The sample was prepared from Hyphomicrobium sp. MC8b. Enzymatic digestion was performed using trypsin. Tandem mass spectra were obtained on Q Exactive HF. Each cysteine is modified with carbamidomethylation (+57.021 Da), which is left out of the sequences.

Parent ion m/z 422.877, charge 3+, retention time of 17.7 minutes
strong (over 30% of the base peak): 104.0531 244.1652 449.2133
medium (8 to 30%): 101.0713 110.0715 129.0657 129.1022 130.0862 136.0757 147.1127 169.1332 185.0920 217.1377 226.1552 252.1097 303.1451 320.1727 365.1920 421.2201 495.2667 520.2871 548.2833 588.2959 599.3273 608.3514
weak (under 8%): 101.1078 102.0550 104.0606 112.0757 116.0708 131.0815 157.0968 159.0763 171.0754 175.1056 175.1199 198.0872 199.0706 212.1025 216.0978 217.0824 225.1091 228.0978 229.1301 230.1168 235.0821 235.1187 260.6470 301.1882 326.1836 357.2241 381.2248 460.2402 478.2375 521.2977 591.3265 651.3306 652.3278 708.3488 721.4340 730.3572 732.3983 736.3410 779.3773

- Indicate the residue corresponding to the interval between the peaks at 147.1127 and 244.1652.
  It works out to 97.0525, which fits proline (P) (residue mass 97.0528).

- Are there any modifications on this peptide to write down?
  None.

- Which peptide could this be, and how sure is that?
  YREVMGATDPK
Certainty: 99%
Other possibilities: none found

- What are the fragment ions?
  y1 (147.11) | y2 (244.17) | y4 (460.24) | y6 (588.30) | b2 (320.17) | b3 (449.21) | b3^2 (225.11) | b4 (548.28) | b6 (736.34) | y1-H2O (129.10) | y1-NH3 (130.09) | y2-H2O (226.16) | b2-NH3 (303.15) | a3 (421.22) | a4 (520.29) | a6 (708.35) | internal GA-CO (101.07) | internal GA (129.07) | internal TD-H2O (199.07) | internal TD (217.08) | Imm-K (101.11) | Imm-E (102.06) | Imm-M (104.05) | Imm-Y (136.08)